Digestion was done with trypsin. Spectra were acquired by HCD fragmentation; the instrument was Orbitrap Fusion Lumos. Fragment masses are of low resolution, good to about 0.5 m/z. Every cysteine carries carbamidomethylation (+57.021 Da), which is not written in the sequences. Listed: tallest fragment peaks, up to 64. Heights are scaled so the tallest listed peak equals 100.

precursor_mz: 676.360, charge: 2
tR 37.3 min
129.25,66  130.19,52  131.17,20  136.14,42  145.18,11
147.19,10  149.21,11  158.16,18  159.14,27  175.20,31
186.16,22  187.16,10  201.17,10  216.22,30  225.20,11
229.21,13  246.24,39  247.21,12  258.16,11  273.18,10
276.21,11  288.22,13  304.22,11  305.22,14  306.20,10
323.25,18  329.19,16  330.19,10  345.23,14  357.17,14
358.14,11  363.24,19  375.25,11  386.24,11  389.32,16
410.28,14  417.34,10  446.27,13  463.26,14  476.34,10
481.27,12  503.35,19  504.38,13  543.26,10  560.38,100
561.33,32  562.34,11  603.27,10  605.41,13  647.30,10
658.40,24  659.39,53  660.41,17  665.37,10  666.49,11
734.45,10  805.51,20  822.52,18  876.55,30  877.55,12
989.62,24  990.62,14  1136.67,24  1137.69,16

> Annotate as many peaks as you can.
y_1-H2O	129.25
b_2	216.22
y_8	876.55
y_10	1136.67
y_9	989.62
y_7	805.51
b_3	363.24
y_3	389.32
y_10 iso1	1137.69
b_3-H2O	345.23
y_9 iso1	990.62
y_5	605.41
y_4	504.38
y_8 iso1	877.55
y_2	276.21
y_1	147.19
b_4	476.34
y_6	734.45

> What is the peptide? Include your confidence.
SKFLAAETDLEK (very high, 99%)

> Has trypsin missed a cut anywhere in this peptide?
1 altogether: after K2.